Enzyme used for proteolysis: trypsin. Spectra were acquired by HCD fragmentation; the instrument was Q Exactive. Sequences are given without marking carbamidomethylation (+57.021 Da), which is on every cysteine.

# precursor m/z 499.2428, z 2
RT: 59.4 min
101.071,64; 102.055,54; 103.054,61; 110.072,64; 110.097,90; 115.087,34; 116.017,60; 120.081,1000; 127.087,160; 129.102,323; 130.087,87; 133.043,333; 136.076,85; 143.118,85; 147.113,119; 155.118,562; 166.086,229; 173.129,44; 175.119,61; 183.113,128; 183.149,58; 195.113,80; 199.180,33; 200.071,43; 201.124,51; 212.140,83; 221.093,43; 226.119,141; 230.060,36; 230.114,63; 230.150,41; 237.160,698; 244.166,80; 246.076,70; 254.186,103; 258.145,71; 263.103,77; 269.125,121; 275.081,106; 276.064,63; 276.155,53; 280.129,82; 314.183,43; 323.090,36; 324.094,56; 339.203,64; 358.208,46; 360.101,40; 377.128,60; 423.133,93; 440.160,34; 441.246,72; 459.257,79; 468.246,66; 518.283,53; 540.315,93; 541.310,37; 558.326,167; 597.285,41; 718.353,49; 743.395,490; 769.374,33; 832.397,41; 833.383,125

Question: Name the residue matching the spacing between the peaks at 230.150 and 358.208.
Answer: They sit 128.058 apart, and that matches glutamine (Q) (residue mass 128.059).

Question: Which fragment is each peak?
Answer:
166.09,y1
280.13,y2
440.16,y3
230.15,b2
358.21,b3
459.26,b4
558.33,b5
718.35,b6
832.40,b7
263.10,y2-NH3
423.13,y3-NH3
212.14,b2-H2O
441.25,b4-H2O
540.32,b5-H2O
101.07,immonium Q
120.08,immonium F
133.04,immonium C(cam)

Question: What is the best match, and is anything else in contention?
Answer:
1. KTQTVCNF	firm

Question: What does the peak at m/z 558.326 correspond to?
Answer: That's b5 at m/z 558.326, in other words the first 5 residues (KTQTV), charge 1+.